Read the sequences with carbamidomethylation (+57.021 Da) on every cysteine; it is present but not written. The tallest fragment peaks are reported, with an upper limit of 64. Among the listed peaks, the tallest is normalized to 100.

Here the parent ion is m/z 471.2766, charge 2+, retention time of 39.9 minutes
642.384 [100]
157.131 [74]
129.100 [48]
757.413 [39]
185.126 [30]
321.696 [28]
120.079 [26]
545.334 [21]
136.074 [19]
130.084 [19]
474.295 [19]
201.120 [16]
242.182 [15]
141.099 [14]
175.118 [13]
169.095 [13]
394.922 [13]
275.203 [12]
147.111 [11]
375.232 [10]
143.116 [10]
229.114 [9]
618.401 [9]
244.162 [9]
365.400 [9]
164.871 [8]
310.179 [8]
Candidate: ALDPAVLSR, 99%
Modifications: none; Mass error: +4.7 ppm; Explained intensity: 64%; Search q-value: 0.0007; Residues the ladder does not order: A1-L2, L7-S8
Peak identities:
642.384 [100] y6
157.131 [74] a2
129.100 [48] ?
757.413 [39] y7
185.126 [30] b2
321.696 [28] y6²⁺
120.079 [26] ?
545.334 [21] y5
136.074 [19] ?
130.084 [19] ?
474.295 [19] y4
201.120 [16] int(LS)
242.182 [15] ?
141.099 [14] int(PA-CO)
175.118 [13] y1
169.095 [13] int(PA)
394.922 [13] ?
275.203 [12] ?
147.111 [11] ?
375.232 [10] y3
143.116 [10] ?
229.114 [9] int(LD)
618.401 [9] ?
244.162 [9] ?
365.400 [9] ?
164.871 [8] ?
310.179 [8] ?

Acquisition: Sampled organism(s): Arabidopsis thaliana. Proteolysis was carried out with trypsin. Precursors were fragmented using HCD; instrument: Orbitrap Exploris 480.